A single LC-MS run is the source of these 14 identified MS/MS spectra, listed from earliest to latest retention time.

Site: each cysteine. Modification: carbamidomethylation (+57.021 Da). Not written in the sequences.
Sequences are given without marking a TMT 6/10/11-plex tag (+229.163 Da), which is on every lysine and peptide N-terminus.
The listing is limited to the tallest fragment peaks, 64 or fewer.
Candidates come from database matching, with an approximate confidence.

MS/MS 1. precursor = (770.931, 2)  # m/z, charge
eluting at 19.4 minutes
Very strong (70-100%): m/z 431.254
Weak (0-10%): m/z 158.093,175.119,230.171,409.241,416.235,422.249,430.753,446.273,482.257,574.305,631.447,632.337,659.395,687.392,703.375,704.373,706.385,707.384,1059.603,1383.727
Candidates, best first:
1. HDSPEDVKR (0.90)
Organism: Mus musculus | Order not shown by the fragments: H1-D2, S3-D6, V7-K8
Marked peaks: {"175.119": "y1", "631.447": "y3", "1059.603": "y7", "482.257": "b2", "158.093": "y1-NH3", "230.171": "cleaved tag"}

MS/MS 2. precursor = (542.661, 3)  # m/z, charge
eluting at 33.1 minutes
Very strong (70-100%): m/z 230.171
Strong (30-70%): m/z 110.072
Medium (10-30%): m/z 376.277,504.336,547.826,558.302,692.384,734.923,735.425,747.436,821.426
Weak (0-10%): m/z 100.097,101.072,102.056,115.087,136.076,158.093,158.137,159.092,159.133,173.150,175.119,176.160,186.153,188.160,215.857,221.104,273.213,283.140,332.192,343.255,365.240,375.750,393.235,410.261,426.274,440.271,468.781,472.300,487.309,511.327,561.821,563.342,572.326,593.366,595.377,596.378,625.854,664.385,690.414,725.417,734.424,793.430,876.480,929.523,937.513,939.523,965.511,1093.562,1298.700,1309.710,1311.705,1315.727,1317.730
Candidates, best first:
1. YKEGWQK (0.99)
Organism: Mus musculus | Order not shown by the fragments: none
Marked peaks: {"376.277": "y1", "504.336": "y2", "690.414": "y3", "747.436": "y4", "876.480": "y5", "393.235": "b1", "375.750": "b2 2+", "440.271": "b3 2+", "468.781": "b4 2+", "561.821": "b5 2+", "625.854": "b6 2+", "487.309": "y2-NH3", "365.240": "a1", "101.072": "Imm-Q", "102.056": "Imm-E", "136.076": "Imm-Y", "159.092": "Imm-W", "230.171": "cleaved tag"}
Likely co-fragmented peptide: LGYEEHIPGQTR, charge 3, m/z 543.63; its peaks: y1 175.119, y5 558.302, b3 563.342, b4 692.384, b5 821.426

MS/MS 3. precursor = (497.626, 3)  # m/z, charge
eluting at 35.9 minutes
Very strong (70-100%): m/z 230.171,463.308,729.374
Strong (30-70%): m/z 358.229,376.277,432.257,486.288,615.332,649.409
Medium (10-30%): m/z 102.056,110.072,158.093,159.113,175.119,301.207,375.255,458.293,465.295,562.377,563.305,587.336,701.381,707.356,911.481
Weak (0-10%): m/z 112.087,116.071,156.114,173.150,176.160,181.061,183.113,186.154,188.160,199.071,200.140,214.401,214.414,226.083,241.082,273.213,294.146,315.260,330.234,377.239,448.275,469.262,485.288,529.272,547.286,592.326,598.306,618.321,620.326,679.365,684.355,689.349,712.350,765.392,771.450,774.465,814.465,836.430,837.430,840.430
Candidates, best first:
1. AGQENISVSK (0.99)
Organism: Mus musculus | Order not shown by the fragments: none
Marked peaks: {"376.277": "y1", "463.308": "y2", "562.377": "y3", "649.409": "y4", "301.207": "b1", "358.229": "b2", "486.288": "b3", "615.332": "b4", "729.374": "b5", "469.262": "b3-NH3", "598.306": "b4-NH3", "712.350": "b5-NH3", "911.481": "b7-H2O", "273.213": "a1", "330.234": "a2", "458.293": "a3", "587.336": "a4", "701.381": "a5", "102.056": "Imm-E", "230.171": "cleaved tag"}
Likely co-fragmented peptide: FADGSIR, charge 2, m/z 497.78; its peaks: y1 175.119, y4 432.257, b2 448.275, y5 547.286, b3 563.305, y6 618.321, b4 620.326, b5 707.356

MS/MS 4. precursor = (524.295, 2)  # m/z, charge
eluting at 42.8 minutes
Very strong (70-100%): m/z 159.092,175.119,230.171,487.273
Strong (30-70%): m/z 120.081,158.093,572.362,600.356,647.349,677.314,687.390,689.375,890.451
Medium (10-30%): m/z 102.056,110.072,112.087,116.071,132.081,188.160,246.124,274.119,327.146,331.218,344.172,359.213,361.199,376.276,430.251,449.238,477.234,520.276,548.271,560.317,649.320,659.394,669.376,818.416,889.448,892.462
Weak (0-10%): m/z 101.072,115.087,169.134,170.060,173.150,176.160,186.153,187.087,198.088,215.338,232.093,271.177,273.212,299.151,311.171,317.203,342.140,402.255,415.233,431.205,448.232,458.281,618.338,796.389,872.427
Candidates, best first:
1. EAGLSWR (0.99)
Organism: Mus musculus | Order not shown by the fragments: none
Marked peaks: {"175.119": "y1", "361.199": "y2", "448.232": "y3", "618.338": "y5", "689.375": "y6", "359.213": "b1", "430.251": "b2", "487.273": "b3", "600.356": "b4", "687.390": "b5", "158.093": "y1-NH3", "344.172": "y2-NH3", "431.205": "y3-NH3", "669.376": "b5-H2O", "331.218": "a1", "402.255": "a2", "572.362": "a4", "659.394": "a5", "246.124": "SW-CO internal", "274.119": "SW internal", "102.056": "Imm-E", "112.087": "Imm-R-NH3", "159.092": "Imm-W", "230.171": "cleaved tag"}
Likely co-fragmented peptide: SCAEFVSGSQLR, charge 3, m/z 523.94; its peaks: b2 477.234, b3 548.271, y5 560.317, y6 647.349, b4 677.314

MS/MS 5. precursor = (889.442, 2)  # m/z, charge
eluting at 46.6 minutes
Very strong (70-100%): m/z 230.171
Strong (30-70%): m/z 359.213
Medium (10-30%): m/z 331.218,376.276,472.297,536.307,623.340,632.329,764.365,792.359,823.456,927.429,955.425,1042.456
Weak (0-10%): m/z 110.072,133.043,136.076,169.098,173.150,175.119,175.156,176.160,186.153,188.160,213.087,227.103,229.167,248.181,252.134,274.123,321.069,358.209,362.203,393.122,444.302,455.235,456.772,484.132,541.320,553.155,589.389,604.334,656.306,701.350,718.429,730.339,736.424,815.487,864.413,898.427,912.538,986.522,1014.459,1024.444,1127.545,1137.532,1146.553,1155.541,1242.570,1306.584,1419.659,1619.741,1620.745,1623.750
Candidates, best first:
1. EICCYSISCK (0.99)
Order not shown by the fragments: none
Marked peaks: {"376.276": "y1", "536.307": "y2", "623.340": "y3", "736.424": "y4", "823.456": "y5", "986.522": "y6", "1146.553": "y7", "1306.584": "y8", "1419.659": "y9", "359.213": "b1", "472.297": "b2", "632.329": "b3", "792.359": "b4", "955.425": "b5", "1042.456": "b6", "1155.541": "b7", "1242.570": "b8", "1024.444": "b6-H2O", "1137.532": "b7-H2O", "331.218": "a1", "444.302": "a2", "604.334": "a3", "764.365": "a4", "927.429": "a5", "1014.459": "a6", "1127.545": "a7", "274.123": "IC internal", "321.069": "CC internal", "484.132": "CCY internal", "133.043": "Imm-C(cam)", "136.076": "Imm-Y", "230.171": "cleaved tag"}

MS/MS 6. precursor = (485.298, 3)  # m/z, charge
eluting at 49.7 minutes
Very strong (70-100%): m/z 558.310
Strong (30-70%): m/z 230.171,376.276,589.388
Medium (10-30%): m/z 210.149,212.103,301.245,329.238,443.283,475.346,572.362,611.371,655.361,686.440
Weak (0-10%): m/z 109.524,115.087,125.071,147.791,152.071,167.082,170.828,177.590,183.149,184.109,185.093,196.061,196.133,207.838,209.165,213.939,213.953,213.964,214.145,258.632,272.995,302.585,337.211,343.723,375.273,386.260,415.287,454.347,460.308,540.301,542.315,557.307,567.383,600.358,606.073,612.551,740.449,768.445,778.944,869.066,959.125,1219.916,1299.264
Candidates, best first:
1. VGGDPIPNVK (0.99)
Organism: Mus musculus | Order not shown by the fragments: none
Marked peaks: {"376.276": "y1", "475.346": "y2", "589.388": "y3", "686.440": "y4", "343.723": "y4 2+", "329.238": "b1", "386.260": "b2", "443.283": "b3", "558.310": "b4", "655.361": "b5", "768.445": "b6", "572.362": "y3-NH3", "540.301": "b4-H2O", "301.245": "a1", "415.287": "a3", "740.449": "a6", "184.109": "PN-CO internal", "212.103": "PN internal", "230.171": "cleaved tag"}

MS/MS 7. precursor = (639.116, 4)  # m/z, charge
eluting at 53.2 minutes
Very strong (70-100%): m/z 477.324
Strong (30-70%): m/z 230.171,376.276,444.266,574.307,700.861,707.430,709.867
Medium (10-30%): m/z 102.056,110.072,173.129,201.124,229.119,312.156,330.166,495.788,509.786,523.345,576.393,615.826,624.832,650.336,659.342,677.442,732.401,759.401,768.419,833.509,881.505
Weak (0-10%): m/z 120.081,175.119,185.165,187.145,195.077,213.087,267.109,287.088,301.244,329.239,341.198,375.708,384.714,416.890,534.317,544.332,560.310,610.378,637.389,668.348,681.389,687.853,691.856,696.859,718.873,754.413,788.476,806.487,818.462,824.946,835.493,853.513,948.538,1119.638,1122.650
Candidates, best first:
1. LSGGHSLHETSTVLVETVTK (0.99)
Organism: Mus musculus | Order not shown by the fragments: L1-G4, V13-L14
Marked peaks: {"376.276": "y1", "477.324": "y2", "576.393": "y3", "677.442": "y4", "806.487": "y5", "544.332": "b4", "681.389": "b5", "341.198": "b5 2+", "768.419": "b6", "384.714": "b6 2+", "881.505": "b7", "509.786": "b8 2+", "574.307": "b9 2+", "624.832": "b10 2+", "416.890": "b10 3+", "668.348": "b11 2+", "718.873": "b12 2+", "824.946": "b14 2+", "788.476": "y5-H2O", "375.708": "b6-H2O 2+", "615.826": "b10-H2O 2+", "659.342": "b11-H2O 2+", "709.867": "b12-H2O 2+", "759.401": "b13-H2O 2+", "853.513": "a7", "173.129": "SL-CO internal", "201.124": "SL internal", "229.119": "VE internal", "267.109": "HE internal", "312.156": "VET-H2O internal", "330.166": "VET internal", "102.056": "Imm-E", "110.072": "Imm-H", "230.171": "cleaved tag"}

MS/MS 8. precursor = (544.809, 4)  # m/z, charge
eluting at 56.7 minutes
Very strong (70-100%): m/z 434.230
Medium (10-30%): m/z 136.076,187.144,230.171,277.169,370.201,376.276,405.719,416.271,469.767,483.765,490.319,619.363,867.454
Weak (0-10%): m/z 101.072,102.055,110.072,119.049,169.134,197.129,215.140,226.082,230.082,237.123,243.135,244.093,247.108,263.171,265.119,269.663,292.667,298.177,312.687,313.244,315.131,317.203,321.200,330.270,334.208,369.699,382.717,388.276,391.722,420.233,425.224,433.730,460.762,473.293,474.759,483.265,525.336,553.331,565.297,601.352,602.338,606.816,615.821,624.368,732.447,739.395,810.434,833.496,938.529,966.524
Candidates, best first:
1. SVHADAGVYTITLENK (0.99)
Organism: Mus musculus | Order not shown by the fragments: none
Marked peaks: {"376.276": "y1", "490.319": "y2", "619.363": "y3", "732.447": "y4", "833.496": "y5", "317.203": "b1", "416.271": "b2", "553.331": "b3", "277.169": "b3 2+", "624.368": "b4", "312.687": "b4 2+", "739.395": "b5", "370.201": "b5 2+", "810.434": "b6", "405.719": "b6 2+", "867.454": "b7", "434.230": "b7 2+", "966.524": "b8", "483.765": "b8 2+", "565.297": "b9 2+", "615.821": "b10 2+", "473.293": "y2-NH3", "601.352": "y3-H2O", "602.338": "y3-NH3", "425.224": "b7-H2O 2+", "474.759": "b8-H2O 2+", "606.816": "b10-H2O 2+", "388.276": "a2", "525.336": "a3", "938.529": "a8", "187.144": "TI-CO internal", "197.129": "TI-H2O internal", "215.140": "TI internal", "226.082": "EN-H2O internal", "237.123": "YT-CO internal", "243.135": "LE internal", "244.093": "EN internal", "247.108": "YT-H2O internal", "265.119": "YT internal", "315.131": "ADAG internal", "102.055": "Imm-E", "110.072": "Imm-H", "136.076": "Imm-Y", "230.171": "cleaved tag"}

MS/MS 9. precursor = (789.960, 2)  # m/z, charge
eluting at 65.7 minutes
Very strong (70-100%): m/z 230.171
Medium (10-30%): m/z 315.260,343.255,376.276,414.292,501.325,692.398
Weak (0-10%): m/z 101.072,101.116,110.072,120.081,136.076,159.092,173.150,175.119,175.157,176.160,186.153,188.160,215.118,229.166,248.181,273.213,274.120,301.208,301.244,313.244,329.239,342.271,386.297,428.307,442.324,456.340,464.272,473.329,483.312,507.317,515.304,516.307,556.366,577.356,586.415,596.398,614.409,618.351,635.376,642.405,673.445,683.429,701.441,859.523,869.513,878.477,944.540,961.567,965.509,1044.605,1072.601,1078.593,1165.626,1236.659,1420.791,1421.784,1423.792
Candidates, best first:
1. IASLSWGQMK (0.99)
Organism: Mus musculus | Order not shown by the fragments: none
Marked peaks: {"376.276": "y1", "507.317": "y2", "635.376": "y3", "692.398": "y4", "878.477": "y5", "965.509": "y6", "1078.593": "y7", "1165.626": "y8", "1236.659": "y9", "343.255": "b1", "414.292": "b2", "501.325": "b3", "614.409": "b4", "701.441": "b5", "944.540": "b7", "1072.601": "b8", "618.351": "y3-NH3", "483.312": "b3-H2O", "596.398": "b4-H2O", "683.429": "b5-H2O", "869.513": "b6-H2O", "315.260": "a1", "386.297": "a2", "473.329": "a3", "586.415": "a4", "673.445": "a5", "1044.605": "a8", "274.120": "SW internal", "101.072": "Imm-Q", "159.092": "Imm-W", "230.171": "cleaved tag"}

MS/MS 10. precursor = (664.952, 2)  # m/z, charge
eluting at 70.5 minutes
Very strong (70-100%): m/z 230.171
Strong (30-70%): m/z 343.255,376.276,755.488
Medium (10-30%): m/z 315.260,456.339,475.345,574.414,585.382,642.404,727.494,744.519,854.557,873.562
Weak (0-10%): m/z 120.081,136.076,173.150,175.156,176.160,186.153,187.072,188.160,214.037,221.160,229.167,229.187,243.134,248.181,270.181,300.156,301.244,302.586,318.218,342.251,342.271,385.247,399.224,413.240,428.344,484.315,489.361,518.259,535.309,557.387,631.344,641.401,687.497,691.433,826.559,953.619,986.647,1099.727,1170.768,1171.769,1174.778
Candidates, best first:
1. LIEGLVVK (0.99)
Organism: Mus musculus | Order not shown by the fragments: none
Marked peaks: {"376.276": "y1", "475.345": "y2", "574.414": "y3", "687.497": "y4", "744.519": "y5", "873.562": "y6", "986.647": "y7", "343.255": "b1", "456.339": "b2", "585.382": "b3", "642.404": "b4", "755.488": "b5", "854.557": "b6", "953.619": "b7", "727.494": "y5-NH3", "315.260": "a1", "428.344": "a2", "557.387": "a3", "826.559": "a6", "187.072": "EG internal", "243.134": "IE internal", "270.181": "GLV internal", "300.156": "IEG internal", "399.224": "EGLV internal", "413.240": "IEGL internal", "230.171": "cleaved tag"}

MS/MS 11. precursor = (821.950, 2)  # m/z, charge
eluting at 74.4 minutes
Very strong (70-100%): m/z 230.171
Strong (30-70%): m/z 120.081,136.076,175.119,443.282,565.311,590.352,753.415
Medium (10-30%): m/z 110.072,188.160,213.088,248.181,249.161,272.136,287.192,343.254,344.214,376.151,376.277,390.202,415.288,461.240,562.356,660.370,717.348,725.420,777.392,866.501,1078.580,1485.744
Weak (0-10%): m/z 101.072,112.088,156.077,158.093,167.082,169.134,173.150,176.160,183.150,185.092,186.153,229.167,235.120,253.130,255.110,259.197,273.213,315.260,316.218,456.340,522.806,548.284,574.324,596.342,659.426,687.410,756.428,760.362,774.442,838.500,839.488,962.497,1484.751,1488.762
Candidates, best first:
1. GGVFYIPDYLNR (0.99)
Organism: Mus musculus | Order not shown by the fragments: P7-D8, Y9-N11
Marked peaks: {"175.119": "y1", "565.311": "y4", "777.392": "y6", "287.192": "b1", "344.214": "b2", "443.282": "b3", "590.352": "b4", "753.415": "b5", "866.501": "b6", "1078.580": "b8", "158.093": "y1-NH3", "272.136": "y2-NH3", "548.284": "y4-NH3", "760.362": "y6-NH3", "259.197": "a1", "316.218": "a2", "415.288": "a3", "562.356": "a4", "725.420": "a5", "838.500": "a6", "185.092": "PD-CO internal", "213.088": "PD internal", "376.151": "PDY internal", "112.088": "Imm-R-NH3", "120.081": "Imm-F", "136.076": "Imm-Y", "230.171": "cleaved tag"}

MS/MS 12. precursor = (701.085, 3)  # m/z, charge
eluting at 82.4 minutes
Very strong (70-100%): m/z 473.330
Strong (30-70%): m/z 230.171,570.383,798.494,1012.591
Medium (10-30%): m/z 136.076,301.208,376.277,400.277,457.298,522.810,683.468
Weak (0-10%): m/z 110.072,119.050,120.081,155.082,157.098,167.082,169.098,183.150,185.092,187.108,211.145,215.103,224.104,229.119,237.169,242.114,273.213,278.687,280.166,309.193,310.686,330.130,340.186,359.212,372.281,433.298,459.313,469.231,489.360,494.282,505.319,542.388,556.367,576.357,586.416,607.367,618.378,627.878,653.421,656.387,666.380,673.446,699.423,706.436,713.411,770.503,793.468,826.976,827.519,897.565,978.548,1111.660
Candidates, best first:
1. AVGLLDVDVYGPSIPK (0.99)
Organism: Mus musculus | Order not shown by the fragments: none
Marked peaks: {"376.277": "y1", "473.330": "y2", "237.169": "y2 2+", "586.416": "y3", "673.446": "y4", "770.503": "y5", "827.519": "y6", "301.208": "b1", "400.277": "b2", "457.298": "b3", "570.383": "b4", "683.468": "b5", "798.494": "b6", "897.565": "b7", "1012.591": "b8", "1111.660": "b9", "273.213": "a1", "372.281": "a2", "542.388": "a4", "155.082": "GP internal", "157.098": "VG internal", "167.082": "PS-H2O internal", "183.150": "IP-CO internal", "185.092": "PS internal", "187.108": "DV-CO internal", "211.145": "IP internal", "215.103": "DV internal", "224.104": "GPS-H2O internal", "229.119": "LD internal", "242.114": "GPS internal", "330.130": "DVD internal", "136.076": "Imm-Y", "230.171": "cleaved tag"}

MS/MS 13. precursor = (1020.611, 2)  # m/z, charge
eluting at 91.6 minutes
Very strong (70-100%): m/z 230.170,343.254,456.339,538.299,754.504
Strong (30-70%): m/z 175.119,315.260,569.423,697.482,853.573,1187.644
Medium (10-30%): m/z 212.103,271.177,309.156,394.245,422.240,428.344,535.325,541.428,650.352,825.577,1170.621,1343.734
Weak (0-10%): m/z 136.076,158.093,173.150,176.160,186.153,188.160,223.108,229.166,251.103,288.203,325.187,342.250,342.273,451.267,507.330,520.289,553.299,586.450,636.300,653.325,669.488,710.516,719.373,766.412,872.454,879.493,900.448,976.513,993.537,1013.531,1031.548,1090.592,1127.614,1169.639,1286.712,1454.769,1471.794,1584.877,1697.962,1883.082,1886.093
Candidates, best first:
1. LLLQGVPPNIIDSYLR (0.99)
Organism: Mus musculus | Order not shown by the fragments: none
Marked peaks: {"175.119": "y1", "288.203": "y2", "451.267": "y3", "538.299": "y4", "653.325": "y5", "766.412": "y6", "879.493": "y7", "993.537": "y8", "1090.592": "y9", "1187.644": "y10", "1286.712": "y11", "1343.734": "y12", "1471.794": "y13", "1584.877": "y14", "1697.962": "y15", "343.254": "b1", "456.339": "b2", "569.423": "b3", "697.482": "b4", "754.504": "b5", "853.573": "b6", "158.093": "y1-NH3", "271.177": "y2-NH3", "520.289": "y4-H2O", "636.300": "y5-NH3", "976.513": "y8-NH3", "1169.639": "y10-H2O", "1170.621": "y10-NH3", "1454.769": "y13-NH3", "315.260": "a1", "428.344": "a2", "541.428": "a3", "669.488": "a4", "825.577": "a6", "212.103": "PN internal", "223.108": "SY-CO internal", "251.103": "SY internal", "309.156": "PPN internal", "325.187": "PNI internal", "422.240": "PPNI internal", "535.325": "PPNII internal", "553.299": "PNIID internal", "650.352": "PPNIID internal", "136.076": "Imm-Y", "230.170": "cleaved tag"}

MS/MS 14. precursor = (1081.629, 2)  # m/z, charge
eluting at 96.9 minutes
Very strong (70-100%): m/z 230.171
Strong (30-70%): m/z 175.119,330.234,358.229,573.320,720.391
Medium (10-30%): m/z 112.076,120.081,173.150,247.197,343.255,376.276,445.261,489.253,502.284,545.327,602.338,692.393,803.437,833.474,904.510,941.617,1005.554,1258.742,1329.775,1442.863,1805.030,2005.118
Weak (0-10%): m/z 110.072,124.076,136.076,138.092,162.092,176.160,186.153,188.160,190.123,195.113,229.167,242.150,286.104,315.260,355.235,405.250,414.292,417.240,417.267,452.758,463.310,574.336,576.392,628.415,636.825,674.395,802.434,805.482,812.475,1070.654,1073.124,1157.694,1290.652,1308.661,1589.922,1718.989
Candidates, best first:
1. QSGAFLATSESLILQLVR (0.99)
Organism: Mus musculus | Order not shown by the fragments: L14-V17
Marked peaks: {"175.119": "y1", "628.415": "y5", "941.617": "y8", "1070.654": "y9", "1157.694": "y10", "1258.742": "y11", "1329.775": "y12", "1442.863": "y13", "1589.922": "y14", "1805.030": "y17", "358.229": "b1", "445.261": "b2", "502.284": "b3", "573.320": "b4", "720.391": "b5", "833.474": "b6", "904.510": "b7", "1005.554": "b8", "1308.661": "b11", "1290.652": "b11-H2O", "330.234": "a1", "417.267": "a2", "545.327": "a4", "692.393": "a5", "805.482": "a6", "1073.124": "p-NH3 2+", "242.150": "LQ internal", "355.235": "ILQ internal", "120.081": "Imm-F", "230.171": "cleaved tag"}

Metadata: This one is from Mus musculus. Conditions of this sample: material: skeletal muscle. The sample was digested using trypsin. Note that the instrument was Q Exactive HF.